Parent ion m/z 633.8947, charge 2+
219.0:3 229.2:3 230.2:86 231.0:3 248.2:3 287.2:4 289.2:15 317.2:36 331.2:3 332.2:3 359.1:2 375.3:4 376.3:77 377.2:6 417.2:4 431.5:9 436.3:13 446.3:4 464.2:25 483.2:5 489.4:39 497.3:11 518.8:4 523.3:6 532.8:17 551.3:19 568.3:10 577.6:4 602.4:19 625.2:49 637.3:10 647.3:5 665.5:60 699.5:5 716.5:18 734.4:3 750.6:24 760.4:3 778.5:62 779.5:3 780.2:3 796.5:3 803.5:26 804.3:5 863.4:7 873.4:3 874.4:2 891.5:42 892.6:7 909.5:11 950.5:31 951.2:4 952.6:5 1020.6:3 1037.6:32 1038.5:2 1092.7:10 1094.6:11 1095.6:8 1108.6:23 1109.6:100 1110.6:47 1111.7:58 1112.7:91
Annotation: 289.2: a1, 317.2: b1, 376.3: y1, 377.2: y1 13C, 436.3: a2, 446.3: b2-18, 464.2: b2, 489.4: y2, 523.3: a3, 551.3: b3, 602.4: y3, 625.2: precursor-18^2, 637.3: a4, 647.3: b4-18, 665.5: b4, 699.5: y4-17, 716.5: y4, 760.4: b5-18, 778.5: b5, 779.5: b5 13C, 803.5: y5, 804.3: y5 13C, 873.4: b6-18, 891.5: b6, 892.6: b6 13C, 950.5: y6
ID: (tmt)-SFSNLIK(tmt) - very high, 99%
PTMs: a TMT 6/10/11-plex tag on the N-terminus and a TMT 6/10/11-plex tag on K7; Theoretical neutral mass: 1265.7749 Da; Mass error: -0.1 ppm; Intensity explained: 48%; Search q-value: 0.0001; Organism: Mus musculus; Measured neutral mass: 1265.775 Da; Residues whose order the peaks leave open: none

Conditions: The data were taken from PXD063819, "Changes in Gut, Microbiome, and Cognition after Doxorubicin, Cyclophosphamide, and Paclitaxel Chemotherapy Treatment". The biological material was derived from Mus musculus. The digestion used trypsin. The data come from Orbitrap Eclipse. Fragment masses are of low resolution, good to about 0.5 m/z.